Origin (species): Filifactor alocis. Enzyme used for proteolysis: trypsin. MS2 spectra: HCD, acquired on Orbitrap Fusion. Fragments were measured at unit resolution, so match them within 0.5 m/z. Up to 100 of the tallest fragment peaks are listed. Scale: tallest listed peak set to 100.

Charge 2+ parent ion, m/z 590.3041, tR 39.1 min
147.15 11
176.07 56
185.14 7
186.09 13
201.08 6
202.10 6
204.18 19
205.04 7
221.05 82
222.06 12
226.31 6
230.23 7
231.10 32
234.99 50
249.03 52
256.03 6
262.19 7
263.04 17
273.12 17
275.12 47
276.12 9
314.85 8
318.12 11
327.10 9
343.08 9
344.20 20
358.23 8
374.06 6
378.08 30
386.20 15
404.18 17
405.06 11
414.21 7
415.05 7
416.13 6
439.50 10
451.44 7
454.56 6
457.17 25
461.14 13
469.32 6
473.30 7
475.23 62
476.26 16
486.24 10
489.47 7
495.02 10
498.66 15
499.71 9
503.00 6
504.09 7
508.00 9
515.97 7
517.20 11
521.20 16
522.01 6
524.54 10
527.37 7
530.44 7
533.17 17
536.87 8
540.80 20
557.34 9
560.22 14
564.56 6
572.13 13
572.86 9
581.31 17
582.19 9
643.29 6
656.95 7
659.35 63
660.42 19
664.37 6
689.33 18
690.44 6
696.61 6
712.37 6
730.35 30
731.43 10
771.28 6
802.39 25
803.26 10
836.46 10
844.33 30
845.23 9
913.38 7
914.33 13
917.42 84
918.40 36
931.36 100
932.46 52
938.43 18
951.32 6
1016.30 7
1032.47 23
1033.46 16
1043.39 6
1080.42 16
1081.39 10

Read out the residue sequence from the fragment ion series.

Precursor m/z = 590.3041, charge = 2+, neutral mass = 1178.594 Da.

The y ions, taken from the C-terminus, build up from water plus a proton (19.018):
y1 147.15: +128.13 = K/Q
y2 204.18: +57.03 = G
y3 275.12: +70.94 = A
y4 404.18: +129.06 = E
y5 475.23: +71.05 = A
y7 659.35: +184.12 = possibly A + L/I, or P + S
y8 730.35: +71.00 = A
y9 844.33: +113.98 = N
y10 931.36: +87.03 = S
y11 1032.47: +101.11 = T
Interval from the last y ion to the full peptide (MH+): 147.13 = F

b series, read from the N-terminus, beginning at a proton (1.007):
b2 249.03: +248.02 = possibly F + T, or M(+15.99) + T
b? 521.20: +272.17 = a gap of unknown composition

These singly charged ions give only part of the sequence: FTSNA(184.12 Da)AEAG(K/Q).

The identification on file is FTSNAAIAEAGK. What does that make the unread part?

AI accounts for the 184.12 gap (calc. 184.121).
The peptide's calculated mass is 1178.593 Da.

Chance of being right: 0.99
Ion assignments: y10 (931.36), a2 (221.05), y7 (659.35), y5 (475.23), y10 isotope (932.46), b2 (249.03), y3 (275.12), b2-H2O (231.10), y8 (730.35), y9 (844.33), y5-H2O or y10-H2O++ (457.17), y11 (1032.47), y7 isotope (660.42), y2 (204.18), y4 (404.18), prec-H2O++ (581.31), b5 (521.20), y5 isotope (476.26), y2-H2O (186.09), y1 (147.15), b3-H2O (318.12), y8 isotope (731.43), y9 isotope (845.23), b5-NH3 (504.09), y10-H2O (913.38), b5 isotope (522.01), y8-H2O (712.37)